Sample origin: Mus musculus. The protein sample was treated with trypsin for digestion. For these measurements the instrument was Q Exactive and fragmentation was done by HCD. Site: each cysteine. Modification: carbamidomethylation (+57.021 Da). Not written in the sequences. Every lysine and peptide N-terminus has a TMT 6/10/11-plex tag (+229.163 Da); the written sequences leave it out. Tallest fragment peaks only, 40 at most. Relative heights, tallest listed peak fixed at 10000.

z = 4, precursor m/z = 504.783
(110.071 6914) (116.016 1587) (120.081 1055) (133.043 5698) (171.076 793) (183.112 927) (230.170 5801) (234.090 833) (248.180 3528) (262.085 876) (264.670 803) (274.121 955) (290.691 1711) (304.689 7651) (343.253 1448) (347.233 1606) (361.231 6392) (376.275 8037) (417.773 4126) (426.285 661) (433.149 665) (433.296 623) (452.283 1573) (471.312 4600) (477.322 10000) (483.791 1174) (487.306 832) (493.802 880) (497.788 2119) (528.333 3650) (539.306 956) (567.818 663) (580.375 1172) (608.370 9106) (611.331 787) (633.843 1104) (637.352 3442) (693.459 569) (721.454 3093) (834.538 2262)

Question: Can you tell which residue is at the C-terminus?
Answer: That is lysine (K).

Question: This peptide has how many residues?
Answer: 13 residues long.

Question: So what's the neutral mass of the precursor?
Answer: 2015.103 Da = 4 × (m/z − 1.00728).

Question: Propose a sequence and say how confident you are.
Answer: IQHILCTGNLCTK
Conf.: 99%

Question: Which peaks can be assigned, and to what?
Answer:
m/z 110.071: immonium H
m/z 133.043: immonium C(cam)
m/z 230.170: tag ion
m/z 234.090: int CT-CO
m/z 262.085: int CT
m/z 274.121: int LC
m/z 304.689: b3^2
m/z 343.253: b1
m/z 361.231: b4^2
m/z 376.275: y1
m/z 417.773: b5^2
m/z 433.149: int CTGN
m/z 471.312: b2
m/z 477.322: y2
m/z 497.788: b6^2
m/z 539.306: b7-H2O^2
m/z 567.818: b8-H2O^2
m/z 580.375: a3
m/z 608.370: b3
m/z 633.843: b9^2
m/z 637.352: y3
m/z 693.459: a4
m/z 721.454: b4
m/z 834.538: b5

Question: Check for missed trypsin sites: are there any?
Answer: None.

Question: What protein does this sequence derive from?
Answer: Vacuolar protein sorting-associated protein 29 (Vps29, Q9QZ88), residues 31 to 43.